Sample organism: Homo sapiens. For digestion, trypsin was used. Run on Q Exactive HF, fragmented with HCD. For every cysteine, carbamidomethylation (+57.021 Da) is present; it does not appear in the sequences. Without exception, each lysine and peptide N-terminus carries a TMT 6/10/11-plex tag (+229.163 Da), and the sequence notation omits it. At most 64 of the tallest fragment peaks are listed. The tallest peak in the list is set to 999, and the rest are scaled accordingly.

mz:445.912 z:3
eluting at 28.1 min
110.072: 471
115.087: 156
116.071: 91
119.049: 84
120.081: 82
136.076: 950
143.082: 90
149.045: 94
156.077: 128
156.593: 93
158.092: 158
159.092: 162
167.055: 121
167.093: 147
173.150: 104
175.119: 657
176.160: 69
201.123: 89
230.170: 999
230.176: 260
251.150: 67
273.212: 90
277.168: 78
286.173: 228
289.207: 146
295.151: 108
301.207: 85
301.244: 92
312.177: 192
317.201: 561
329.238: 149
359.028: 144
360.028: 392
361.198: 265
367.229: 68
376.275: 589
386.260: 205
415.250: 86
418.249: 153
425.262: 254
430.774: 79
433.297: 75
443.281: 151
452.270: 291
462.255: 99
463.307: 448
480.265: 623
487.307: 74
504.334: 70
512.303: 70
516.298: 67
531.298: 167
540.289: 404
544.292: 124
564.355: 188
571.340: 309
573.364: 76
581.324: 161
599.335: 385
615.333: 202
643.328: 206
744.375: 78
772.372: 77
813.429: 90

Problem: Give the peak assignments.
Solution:
376.275 → y1
463.307 → y2
564.355 → y3
317.201 → b1
480.265 → b2
643.328 → b3
772.372 → b4
462.255 → b2-H2O
289.207 → a1
452.270 → a2
615.333 → a3
744.375 → a4
136.076 → Y immonium
230.170 → whole tag

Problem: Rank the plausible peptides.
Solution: SYYETSK
Confidence: 98%

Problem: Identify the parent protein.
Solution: Melanoma-associated antigen D2 (MAGED2, Q9UNF1), residues 447 to 453.

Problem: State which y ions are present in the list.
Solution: y1, y2 and y3.